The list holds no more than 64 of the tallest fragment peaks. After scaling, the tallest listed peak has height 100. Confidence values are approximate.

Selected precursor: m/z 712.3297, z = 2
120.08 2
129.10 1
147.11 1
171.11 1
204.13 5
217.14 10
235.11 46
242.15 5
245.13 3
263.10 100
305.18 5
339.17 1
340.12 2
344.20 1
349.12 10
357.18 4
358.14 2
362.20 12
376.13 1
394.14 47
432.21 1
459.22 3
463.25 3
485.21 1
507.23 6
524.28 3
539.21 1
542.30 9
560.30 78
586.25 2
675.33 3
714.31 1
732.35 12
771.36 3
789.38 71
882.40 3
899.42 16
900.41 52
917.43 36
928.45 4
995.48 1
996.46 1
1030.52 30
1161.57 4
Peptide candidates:
  DFMIQGGDPTGTGK [confident, 99%]
Cleavages seen: 12 of 13; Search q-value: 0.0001
Assigned peaks:
120.08 2 immonium F
129.10 1 y(1)-18
147.11 1 y(1)
171.11 1 none
204.13 5 y(2)
217.14 10 int(MI-28)
235.11 46 a(2)
242.15 5 int(IQ)
245.13 3 int(MI)
263.10 100 b(2)
305.18 5 y(3)
339.17 1 none
340.12 2 none
344.20 1 y(4)-18
349.12 10 none
357.18 4 int(PTGT)
358.14 2 int(QGGD)
362.20 12 y(4)
376.13 1 b(3)-18
394.14 47 b(3)
432.21 1 none
459.22 3 y(10)^2+
463.25 3 y(5)
485.21 1 none
507.23 6 b(4)
524.28 3 none
539.21 1 none
542.30 9 y(6)-18
560.30 78 y(6)
586.25 2 none
675.33 3 y(7)
714.31 1 none
732.35 12 y(8)
771.36 3 y(9)-18
789.38 71 y(9)
882.40 3 none
899.42 16 y(10)-18
900.41 52 y(10)-17
917.43 36 y(10)
928.45 4 none
995.48 1 none
996.46 1 none
1030.52 30 y(11)
1161.57 4 none

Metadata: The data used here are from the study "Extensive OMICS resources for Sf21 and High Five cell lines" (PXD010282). Organisms in this study: Spodoptera frugiperda and Trichoplusia ni. Experimental condition: strain: High Five; material: cells; extract: tryptic peptides, high pH reversed-phase prefractionated; method: MaxQuant Andromeda peak list, HCD FTMS. Digest: trypsin. Note that fragments of known charge are reported as if singly charged.